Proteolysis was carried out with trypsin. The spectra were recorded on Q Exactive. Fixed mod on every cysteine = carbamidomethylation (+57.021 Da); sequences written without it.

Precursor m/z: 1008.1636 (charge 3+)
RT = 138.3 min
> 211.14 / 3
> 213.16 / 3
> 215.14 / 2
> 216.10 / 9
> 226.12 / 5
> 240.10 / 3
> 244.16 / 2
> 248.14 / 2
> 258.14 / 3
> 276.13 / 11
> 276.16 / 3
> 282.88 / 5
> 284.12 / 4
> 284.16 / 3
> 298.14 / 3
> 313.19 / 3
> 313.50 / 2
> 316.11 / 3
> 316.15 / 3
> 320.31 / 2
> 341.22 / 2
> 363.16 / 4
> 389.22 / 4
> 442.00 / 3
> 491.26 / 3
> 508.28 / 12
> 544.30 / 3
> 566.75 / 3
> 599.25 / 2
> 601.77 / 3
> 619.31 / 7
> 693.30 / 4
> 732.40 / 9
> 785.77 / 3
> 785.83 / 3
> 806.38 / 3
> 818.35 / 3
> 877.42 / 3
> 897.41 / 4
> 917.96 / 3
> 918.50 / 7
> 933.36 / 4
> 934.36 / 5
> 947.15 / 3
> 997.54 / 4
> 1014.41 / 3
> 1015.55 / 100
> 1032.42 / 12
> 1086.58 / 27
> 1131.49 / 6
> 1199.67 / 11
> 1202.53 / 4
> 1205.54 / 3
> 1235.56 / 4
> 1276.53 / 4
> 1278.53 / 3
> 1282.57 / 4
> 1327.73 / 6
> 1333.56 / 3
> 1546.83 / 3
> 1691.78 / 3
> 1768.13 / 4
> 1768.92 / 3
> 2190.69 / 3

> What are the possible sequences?
VSEMGEEGNVVAMSQFQLAPSVIQSQTR, 0.99

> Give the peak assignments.
internal VI	213.16
internal SQ	216.10
internal QF-CO	248.14
internal QF	276.13
y2	276.16
internal PSV	284.16
b3-H2O	298.14
internal NVV	313.19
internal GEE	316.11
b3	316.15
internal VIQ	341.22
internal SQF	363.16
internal FQL	389.22
y4	491.26
y9^2	508.28
y5	619.31
y6	732.40
y8	918.50
b9	933.36
y9-H2O	997.54
b10-H2O	1014.41
y9	1015.55
b10	1032.42
y10	1086.58
b11	1131.49
y11	1199.67
b12	1202.53
y12	1327.73

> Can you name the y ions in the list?
y2, y4, y5, y6, y8, y9, y10, y11 and y12.

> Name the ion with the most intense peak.
You are looking at y9 at m/z 1015.55, which corresponds to the last 9 residues (PSVIQSQTR), charge 1+.

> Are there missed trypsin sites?
It has none.

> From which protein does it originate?
CDK5 regulatory subunit associated protein 3 (CDK5RAP3, A0A671WQT3), residues 357 to 384.